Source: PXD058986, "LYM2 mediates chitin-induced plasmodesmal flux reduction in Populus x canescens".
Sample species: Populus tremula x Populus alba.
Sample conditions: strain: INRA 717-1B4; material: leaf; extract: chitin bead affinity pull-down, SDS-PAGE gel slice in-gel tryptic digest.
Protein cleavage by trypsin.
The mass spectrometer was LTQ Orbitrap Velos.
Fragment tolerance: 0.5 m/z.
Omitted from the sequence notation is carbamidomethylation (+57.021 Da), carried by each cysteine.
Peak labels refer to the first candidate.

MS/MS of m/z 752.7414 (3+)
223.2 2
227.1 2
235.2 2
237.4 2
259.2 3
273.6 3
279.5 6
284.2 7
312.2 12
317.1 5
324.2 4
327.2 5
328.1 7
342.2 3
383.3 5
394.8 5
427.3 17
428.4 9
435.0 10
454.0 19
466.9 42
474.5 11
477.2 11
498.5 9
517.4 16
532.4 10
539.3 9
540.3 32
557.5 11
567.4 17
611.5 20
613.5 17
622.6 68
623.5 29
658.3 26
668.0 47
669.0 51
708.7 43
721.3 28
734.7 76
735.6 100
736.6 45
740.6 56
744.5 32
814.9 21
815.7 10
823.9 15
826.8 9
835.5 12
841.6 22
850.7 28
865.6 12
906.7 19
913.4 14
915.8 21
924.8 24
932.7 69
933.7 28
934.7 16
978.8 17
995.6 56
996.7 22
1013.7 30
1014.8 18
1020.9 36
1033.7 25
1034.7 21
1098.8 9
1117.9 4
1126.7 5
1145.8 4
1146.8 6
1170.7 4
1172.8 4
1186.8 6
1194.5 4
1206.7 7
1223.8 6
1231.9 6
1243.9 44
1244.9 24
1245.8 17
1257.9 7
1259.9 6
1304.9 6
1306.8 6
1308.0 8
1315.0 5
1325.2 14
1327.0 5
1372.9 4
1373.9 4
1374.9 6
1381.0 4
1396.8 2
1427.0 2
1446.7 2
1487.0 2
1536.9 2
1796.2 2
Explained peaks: 835.5 y7; 932.7 y8 +P; 466.9 y8 2+; 1033.7 y9 +T; 517.4 y9 2+; 1146.8 y10 +L; 1243.9 y11 +P; 622.6 y11 2+; 1315.0 y12 +A; 658.3 y12 2+; 708.7 y13 2+ +T; 915.8 y17 2+; 427.3 b4; 611.5 b6 +IA; 740.6 b7 +E; 841.6 b8 +T; 1013.7 b10 +TA; 1223.8 b12 +PL; 613.5 y11-H2O 2+; 906.7 y17-H2O 2+; 498.5 b10-H2O 2+; 1306.8 b13-H2O; 933.7 y8 M+1; 1014.8 b10 M+1; 1034.7 y9 M+1; 1244.9 y11 M+1
Likeliest peptide: VVEVIAETTAPLTPM[Oxidation]DELLAK
Certainty: high
Other candidates: none
Elemental formula: C100H170N22O34S; Mass error: +2.4 ppm; Matched intensity: 39%; Bonds covered: 10 of 20; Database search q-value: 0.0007; Precursor neutral mass: 2255.202 Da; Stretches of unproven order: V1-V4, I5-A6, M15-K21